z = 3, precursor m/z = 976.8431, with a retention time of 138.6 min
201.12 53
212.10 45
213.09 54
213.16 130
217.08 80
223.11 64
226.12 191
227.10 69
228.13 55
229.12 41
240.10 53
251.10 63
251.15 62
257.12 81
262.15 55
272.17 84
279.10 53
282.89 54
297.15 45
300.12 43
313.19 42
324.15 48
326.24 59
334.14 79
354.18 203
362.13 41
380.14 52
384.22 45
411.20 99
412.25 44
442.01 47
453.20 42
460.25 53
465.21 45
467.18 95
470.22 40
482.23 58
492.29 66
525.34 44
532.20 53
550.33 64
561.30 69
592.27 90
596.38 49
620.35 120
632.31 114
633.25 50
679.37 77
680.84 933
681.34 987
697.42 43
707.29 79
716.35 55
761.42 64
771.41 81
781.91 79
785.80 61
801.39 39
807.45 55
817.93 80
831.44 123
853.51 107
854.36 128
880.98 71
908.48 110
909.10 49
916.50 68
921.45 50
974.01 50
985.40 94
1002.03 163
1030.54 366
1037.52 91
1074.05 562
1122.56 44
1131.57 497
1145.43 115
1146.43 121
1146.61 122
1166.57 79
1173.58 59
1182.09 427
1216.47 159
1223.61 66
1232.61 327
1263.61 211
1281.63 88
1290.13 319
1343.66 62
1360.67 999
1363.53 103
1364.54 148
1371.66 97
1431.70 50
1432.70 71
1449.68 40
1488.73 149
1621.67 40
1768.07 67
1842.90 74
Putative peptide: VLLAQATGVSFPQQGAPPEEFSLTSTPR 99%
PTMs: none; Elemental formula: C131H206N34O42; Mass error: +1.6 ppm; Share of listed intensity explained: 44%; Protein: Nucleoprotein TPR (TPR, A0A671WMD6); Position in protein: 586-613; Species: Sparus aurata; Measured neutral mass: 2927.507 Da
Annotation: {"213.16": "b2", "226.12": "GAP internal", "257.12": "QGA internal", "272.17": "y2", "313.19": "LAQ internal", "324.15": "PPE internal", "326.24": "b3", "354.18": "PQQ internal", "384.22": "LAQA internal", "411.20": "PQQG internal", "453.20": "PPEE internal", "460.25": "y4", "482.23": "PQQGA internal", "525.34": "b5", "561.30": "y5", "596.38": "b6", "632.31": "y11(2+)", "680.84": "y12(2+)", "681.34": "y12(2+) iso1", "697.42": "b7", "716.35": "y13(2+)", "761.42": "y7", "853.51": "b9", "908.48": "y8", "921.45": "y17(2+)", "1037.52": "y9", "1166.57": "y10", "1263.61": "y11", "1360.67": "y12", "1431.70": "y13", "1432.70": "y13 iso1", "1488.73": "y14"}

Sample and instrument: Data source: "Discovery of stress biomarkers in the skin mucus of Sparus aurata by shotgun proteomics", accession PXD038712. Organism(s): Sparus aurata. Sample conditions: material: skin mucus; treatment: hypoxia. Digested with trypsin. Source instrument: Q Exactive.